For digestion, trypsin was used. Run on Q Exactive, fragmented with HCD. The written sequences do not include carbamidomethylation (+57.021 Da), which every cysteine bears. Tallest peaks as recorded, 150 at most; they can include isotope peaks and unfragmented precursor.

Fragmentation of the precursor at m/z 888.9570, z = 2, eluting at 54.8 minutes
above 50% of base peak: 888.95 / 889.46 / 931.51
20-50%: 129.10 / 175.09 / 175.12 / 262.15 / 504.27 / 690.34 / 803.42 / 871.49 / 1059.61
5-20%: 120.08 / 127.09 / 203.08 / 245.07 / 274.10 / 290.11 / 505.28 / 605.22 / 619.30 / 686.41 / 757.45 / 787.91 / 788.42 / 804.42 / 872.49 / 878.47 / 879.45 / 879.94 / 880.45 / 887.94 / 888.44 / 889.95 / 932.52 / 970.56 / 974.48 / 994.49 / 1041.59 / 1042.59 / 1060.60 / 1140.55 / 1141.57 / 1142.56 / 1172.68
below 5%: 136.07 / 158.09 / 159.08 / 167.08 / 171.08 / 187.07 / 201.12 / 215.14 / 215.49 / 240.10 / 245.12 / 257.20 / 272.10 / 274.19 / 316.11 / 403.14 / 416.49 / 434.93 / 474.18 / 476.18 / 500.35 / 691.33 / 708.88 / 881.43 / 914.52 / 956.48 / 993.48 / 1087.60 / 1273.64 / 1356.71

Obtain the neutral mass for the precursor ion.
1775.899 Da = 2 × (m/z − 1.00728).

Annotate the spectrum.
y1-NH3 (158.09), internal SA (159.08), a2 (175.09), y1 (175.12), internal AD (187.07), b2 (203.08), internal DE (245.07), y2-NH3 (245.12), internal KK (257.20), y2 (262.15), b3-H2O (272.10), internal SAD (274.10), b3 (290.11), internal ADE (316.11), b5 (476.18), y4 (504.27), y4 isotope (505.28), b6 (605.22), y5 (619.30), y6 (690.34), y6 isotope (691.33), y12^2+ (708.88), y14^2+ (787.91), y7 (803.42), y7 isotope (804.42), precursor-H2O^2+ (879.94), precursor^2+ (888.95), precursor^2+ isotope (889.46), precursor^2+ 2nd isotope (889.95), y8 (931.51), y8 isotope (932.52), b9-H2O (956.48), b9 (974.48), y9-H2O (1041.59), y9-H2O isotope (1042.59), y9 (1059.61), y9 isotope (1060.60), b11-NH3 (1141.57), b11-NH3 isotope (1142.56), y10 (1172.68), b12 (1273.64)

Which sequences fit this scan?
AMSADEIKKLADLESR - secure

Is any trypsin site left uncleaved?
Number missed: 2, directly after K8 and K9.